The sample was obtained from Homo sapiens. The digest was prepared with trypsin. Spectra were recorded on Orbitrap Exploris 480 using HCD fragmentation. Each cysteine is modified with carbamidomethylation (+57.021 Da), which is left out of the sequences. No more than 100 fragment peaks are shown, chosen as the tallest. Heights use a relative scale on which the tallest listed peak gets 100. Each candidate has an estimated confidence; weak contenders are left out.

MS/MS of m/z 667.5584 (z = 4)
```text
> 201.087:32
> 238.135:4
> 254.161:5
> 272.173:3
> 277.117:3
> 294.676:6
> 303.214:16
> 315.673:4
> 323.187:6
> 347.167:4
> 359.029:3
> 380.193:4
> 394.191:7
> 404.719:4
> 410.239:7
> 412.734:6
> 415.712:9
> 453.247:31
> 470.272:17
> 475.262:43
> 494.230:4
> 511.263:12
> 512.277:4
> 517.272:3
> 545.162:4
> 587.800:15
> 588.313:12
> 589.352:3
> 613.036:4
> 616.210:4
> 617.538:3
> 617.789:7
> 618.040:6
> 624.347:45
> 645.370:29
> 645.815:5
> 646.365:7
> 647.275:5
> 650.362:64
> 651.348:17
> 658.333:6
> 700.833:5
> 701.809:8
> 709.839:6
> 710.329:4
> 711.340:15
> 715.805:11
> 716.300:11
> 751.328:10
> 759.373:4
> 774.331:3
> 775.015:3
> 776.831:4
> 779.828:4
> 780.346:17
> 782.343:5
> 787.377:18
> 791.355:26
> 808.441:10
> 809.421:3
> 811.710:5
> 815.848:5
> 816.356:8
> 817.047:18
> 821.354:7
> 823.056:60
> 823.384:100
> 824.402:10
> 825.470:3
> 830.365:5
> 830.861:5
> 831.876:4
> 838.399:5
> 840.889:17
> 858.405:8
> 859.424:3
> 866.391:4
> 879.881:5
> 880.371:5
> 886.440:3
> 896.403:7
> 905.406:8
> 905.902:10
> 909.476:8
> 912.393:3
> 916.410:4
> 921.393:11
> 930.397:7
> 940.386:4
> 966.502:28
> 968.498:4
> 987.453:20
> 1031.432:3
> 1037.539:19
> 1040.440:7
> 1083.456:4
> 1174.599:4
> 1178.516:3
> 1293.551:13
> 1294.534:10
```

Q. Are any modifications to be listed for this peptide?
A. Yes, as follows: dioxidation on M10.

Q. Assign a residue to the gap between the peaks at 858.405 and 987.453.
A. The gap comes to 129.048. The residue that fits is glutamate (E), residue mass 129.043.

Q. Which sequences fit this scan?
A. AEPRQEFEVM(diox)EDHAGTYGLGDRK - 0.90

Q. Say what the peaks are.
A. 201.087 (b2), 238.135 (y4 2+), 254.161 (int. PR), 277.117 (int. EF), 294.676 (y5 2+), 303.214 (y2), 323.187 (y6 2+), 347.167 (b6-H2O 2+), 404.719 (y7 2+), 475.262 (y4), 494.230 (b8 2+), 511.263 (int. EPRQ), 587.800 (y11 2+), 617.538 (y21 4+), 617.789 (y21 4+ isotope), 618.040 (y21 4+ 2nd isotope), 645.370 (y6), 658.333 (int. PRQEF), 700.833 (y13-H2O 2+), 709.839 (y13 2+), 711.340 (b6), 782.343 (y14-H2O 2+), 787.377 (int. PRQEFE), 791.355 (y14 2+), 808.441 (y7), 815.848 (b13 2+), 816.356 (b13 2+ isotope), 823.056 (y21 3+), 823.384 (y21 3+ isotope), 831.876 (y15-H2O 2+), 840.889 (y15 2+), 858.405 (b7), 879.881 (b15 2+), 896.403 (y16-H2O 2+), 905.406 (y16 2+), 905.902 (y16 2+ isotope), 909.476 (y8), 921.393 (b16-H2O 2+), 930.397 (b16 2+), 966.502 (y9), 987.453 (b8), 1031.432 (b18-H2O 2+), 1037.539 (y10), 1040.440 (b18 2+), 1174.599 (y11)